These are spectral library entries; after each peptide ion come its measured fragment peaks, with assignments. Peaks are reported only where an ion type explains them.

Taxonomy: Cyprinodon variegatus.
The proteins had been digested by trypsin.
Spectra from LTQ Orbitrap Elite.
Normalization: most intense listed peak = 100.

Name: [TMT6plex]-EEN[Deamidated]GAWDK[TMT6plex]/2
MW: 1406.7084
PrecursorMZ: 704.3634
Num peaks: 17
102.055 4 imm E
230.170 100 intact tag
331.217 15 a1
359.213 19 b1
376.276 44 y1
460.260 7 a2
488.256 19 b2
491.303 11 y2
603.283 58 b3
660.302 7 b4
677.384 6 y3
731.340 9 b5
731.393 6 y4-NH3
787.422 3 y5-H2O
805.441 43 y5
920.460 5 y6
1032.440 11 b7
ID confidence: 0.99

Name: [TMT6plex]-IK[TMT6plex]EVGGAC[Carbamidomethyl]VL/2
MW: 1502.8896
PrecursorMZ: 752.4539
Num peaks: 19
132.102 3 y1
133.043 20 imm C(cam)
230.170 77 intact tag
289.096 2 int(GAC[Carbamidomethyl])
315.259 13 a1
343.254 15 b1
557.355 43 b7++
672.517 3 a2
700.514 7 b2
801.560 36 a3
829.556 56 b3
900.625 28 a4
928.622 23 b4
985.640 34 b5
1042.662 87 b6
1085.708 100 a7
1113.701 14 b7
1273.734 38 b8
1503.897 12 precursor
ID confidence: 0.99

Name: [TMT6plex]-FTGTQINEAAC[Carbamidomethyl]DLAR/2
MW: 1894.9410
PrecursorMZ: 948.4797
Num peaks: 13
175.119 48 y1
230.170 100 intact tag
246.156 14 y2
349.243 28 a1
359.240 66 y3
377.239 33 b1
478.287 13 b2
535.308 13 b3
636.358 22 b4
764.413 39 b5
776.368 15 y7
1418.675 22 y13
1519.705 18 y14
ID confidence: 0.99

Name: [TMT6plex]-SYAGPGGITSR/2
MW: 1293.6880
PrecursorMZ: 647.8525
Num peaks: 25
136.076 8 imm Y
158.092 6 y1-NH3
175.119 23 y1
230.170 100 intact tag
245.125 11 y2-NH3
262.151 5 y2
289.207 11 a1
317.203 25 b1
346.172 4 y3-NH3
363.198 4 y3
408.223 5 y9++
452.269 10 a2
480.265 15 b2
523.306 7 a3
551.301 18 b3
590.323 5 y6
608.326 36 b4
670.351 4 y7-NH3
687.373 5 y7
727.373 5 y8-NH3
744.399 23 y8
762.396 12 b6
815.430 13 y9
819.421 45 b7
978.495 11 y10
ID confidence: 0.99

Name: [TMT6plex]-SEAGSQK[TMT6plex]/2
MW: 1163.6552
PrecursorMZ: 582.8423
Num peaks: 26
216.098 1 int(AGS)
230.170 73 intact tag
289.207 9 a1
317.202 15 b1
376.276 17 y1
418.250 13 a2
446.245 25 b2
487.306 2 y2-NH3
489.288 7 a3
504.334 7 y2
517.282 11 b3
546.309 1 a4
573.831 4 precursor-H2O++
574.300 10 b4
591.366 6 y3
630.382 1 y4-H2O
633.341 10 a5
643.325 2 b5-H2O
648.389 15 y4
661.335 13 b5
719.426 13 y5
761.399 8 a6
771.380 2 b6-H2O
789.392 11 b6
848.463 9 y6
1164.663 100 precursor
ID confidence: 0.90